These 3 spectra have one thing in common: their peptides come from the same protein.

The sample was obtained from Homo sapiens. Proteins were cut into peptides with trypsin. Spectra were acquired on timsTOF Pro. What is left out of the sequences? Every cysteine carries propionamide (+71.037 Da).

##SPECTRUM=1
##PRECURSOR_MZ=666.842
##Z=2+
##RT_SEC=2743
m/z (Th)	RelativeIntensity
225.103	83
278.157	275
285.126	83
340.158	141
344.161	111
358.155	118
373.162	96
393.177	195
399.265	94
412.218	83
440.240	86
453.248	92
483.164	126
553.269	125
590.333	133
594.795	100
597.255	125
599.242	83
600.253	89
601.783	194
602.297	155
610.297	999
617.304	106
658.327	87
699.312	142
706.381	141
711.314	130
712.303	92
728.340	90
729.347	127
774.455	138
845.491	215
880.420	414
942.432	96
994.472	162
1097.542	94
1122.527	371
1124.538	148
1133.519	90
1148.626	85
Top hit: LPQNCTLVDMK
Probability: 99%
Explained peaks:
278.157,y2
393.177,y3
706.381,y6
880.420,y7
994.472,y8
1122.527,y9
610.297,y10^2+
453.248,b4
728.340,b6
601.783,y10-NH3^2+
711.314,b6-NH3
658.327,p-NH3^2+

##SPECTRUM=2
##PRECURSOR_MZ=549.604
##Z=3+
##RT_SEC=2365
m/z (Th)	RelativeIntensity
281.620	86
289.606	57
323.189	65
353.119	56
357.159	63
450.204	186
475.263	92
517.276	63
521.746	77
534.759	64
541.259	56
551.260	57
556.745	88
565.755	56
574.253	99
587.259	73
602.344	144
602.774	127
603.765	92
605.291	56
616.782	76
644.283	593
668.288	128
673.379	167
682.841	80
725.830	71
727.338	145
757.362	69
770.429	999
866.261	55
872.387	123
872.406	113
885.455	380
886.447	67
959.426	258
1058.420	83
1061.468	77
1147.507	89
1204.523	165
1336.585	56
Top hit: VVLMGSTSDLGHCEK
Probability: 99%
Explained peaks:
450.204,y3
587.259,y4
644.283,y5
757.362,y6
872.387,y7
959.426,y8
1147.507,y10
574.253,y10^2+
1204.523,y11
602.774,y11^2+
668.288,y12^2+
872.406,b9-H2O

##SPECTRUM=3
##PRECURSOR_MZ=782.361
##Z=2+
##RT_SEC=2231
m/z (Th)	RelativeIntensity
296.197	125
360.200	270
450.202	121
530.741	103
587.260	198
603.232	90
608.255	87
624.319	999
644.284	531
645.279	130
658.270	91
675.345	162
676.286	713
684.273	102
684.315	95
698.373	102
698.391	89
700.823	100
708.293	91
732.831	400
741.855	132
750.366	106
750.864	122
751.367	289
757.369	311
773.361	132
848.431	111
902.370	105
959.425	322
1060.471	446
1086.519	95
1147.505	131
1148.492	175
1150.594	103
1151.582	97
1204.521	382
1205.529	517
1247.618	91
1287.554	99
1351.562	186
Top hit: VLM(ox)GSTSDLGHCEK
Probability: 99%
Explained peaks:
450.202,y3
587.260,y4
644.284,y5
757.369,y6
959.425,y8
1060.471,y9
530.741,y9^2+
1147.505,y10
1204.521,y11
1351.562,y12
676.286,y12^2+
732.831,y13^2+
360.200,b3
700.823,y13-CH4SO^2+
296.197,b3-CH4SO
750.366,p-CH4SO^2+
773.361,p-H2O^2+
750.864,p-CH4SO^2+ 13C
1205.529,y11 13C

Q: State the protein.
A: Bifunctional phosphoribosylaminoimidazole carboxylase/phosphoribosylaminoimidazole succinocarboxamide synthetase (PAICS, P22234).

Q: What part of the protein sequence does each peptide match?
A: LPQNCTLVDMK (181-191), VVLMGSTSDLGHCEK (269-283), VLMGSTSDLGHCEK (270-283).

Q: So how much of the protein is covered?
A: Sequence coverage is 6% (26 of 425 residues).